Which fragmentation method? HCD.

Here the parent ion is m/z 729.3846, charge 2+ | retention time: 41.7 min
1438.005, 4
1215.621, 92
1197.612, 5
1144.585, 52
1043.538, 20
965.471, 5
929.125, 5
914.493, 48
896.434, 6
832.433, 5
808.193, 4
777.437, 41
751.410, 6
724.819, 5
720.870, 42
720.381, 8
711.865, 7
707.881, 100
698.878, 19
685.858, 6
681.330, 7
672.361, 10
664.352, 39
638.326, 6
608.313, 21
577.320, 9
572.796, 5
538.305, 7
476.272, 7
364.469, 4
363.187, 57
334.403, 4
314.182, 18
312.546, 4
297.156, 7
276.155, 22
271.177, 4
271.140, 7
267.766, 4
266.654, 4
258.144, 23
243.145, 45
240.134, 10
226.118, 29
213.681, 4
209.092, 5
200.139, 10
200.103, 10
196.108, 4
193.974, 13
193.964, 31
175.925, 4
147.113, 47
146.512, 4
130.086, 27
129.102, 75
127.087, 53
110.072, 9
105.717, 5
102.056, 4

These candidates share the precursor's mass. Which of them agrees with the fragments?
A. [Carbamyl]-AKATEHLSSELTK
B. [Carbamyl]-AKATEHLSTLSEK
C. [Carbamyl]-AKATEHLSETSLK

Best fit: B
Count of matched b and y ions: 14 for A, 17 for B and 14 for C.

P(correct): 99%
Identified fragments: 147.113 y1; 276.155 y2; 363.187 y3; 476.272 y4; 577.320 y5; 664.352 y6; 777.437 y7; 914.493 y8; 1043.538 y9; 1144.585 y10; 572.796 y10²⁺; 1215.621 y11; 608.313 y11²⁺; 672.361 y12²⁺; 243.145 b2; 314.182 b3; 681.330 b6; 129.102 y1-H2O; 130.086 y1-NH3; 258.144 y2-H2O; 1197.612 y11-H2O; 226.118 b2-NH3; 297.156 b3-NH3; 965.471 b9-NH3; 720.381 parent-H2O²⁺; 720.870 parent-NH3²⁺; 200.139 internal KA; 102.056 immonium E; 110.072 immonium H